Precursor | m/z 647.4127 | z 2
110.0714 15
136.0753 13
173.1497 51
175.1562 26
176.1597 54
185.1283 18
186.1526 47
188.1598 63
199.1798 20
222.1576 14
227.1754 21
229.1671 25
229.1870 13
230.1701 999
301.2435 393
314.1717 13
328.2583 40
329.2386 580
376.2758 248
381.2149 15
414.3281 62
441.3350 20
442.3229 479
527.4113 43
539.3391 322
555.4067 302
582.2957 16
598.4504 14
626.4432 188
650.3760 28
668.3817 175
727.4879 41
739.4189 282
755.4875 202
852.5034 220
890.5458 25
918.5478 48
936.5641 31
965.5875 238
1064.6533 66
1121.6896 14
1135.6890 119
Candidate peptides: {"[+229.1629]-VLLAEYK[+229.1629]": 0.99}
Calculated monoisotopic mass: 1292.8110 Da
Intensity explained: 88%
Source protein: Serine/threonine-protein kinase N2 (PKN2, Q16513)
Location: 671-677
Matched peaks:
imm. Y: 136.0753
internal LA: 185.1283
internal LL-CO: 199.1798
internal LL: 227.1754
cleaved tag: 230.1701
a1: 301.2435
internal LAE: 314.1717
b1: 329.2386
y1: 376.2758
a2: 414.3281
b2: 442.3229
a3: 527.4113
y2: 539.3391
b3: 555.4067
a4: 598.4504
b4: 626.4432
y3-H2O: 650.3760
y3: 668.3817
a5: 727.4879
y4: 739.4189
b5: 755.4875
y5: 852.5034
b6: 918.5478
y6: 965.5875

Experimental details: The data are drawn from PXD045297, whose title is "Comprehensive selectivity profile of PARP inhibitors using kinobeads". The origin of the sample is Homo sapiens. Recorded for this sample: material: lysate mix of HEK293, K-562, HepG2 cells and placenta; method: kinobeads pull-down, TMT labelled. Digested with trypsin.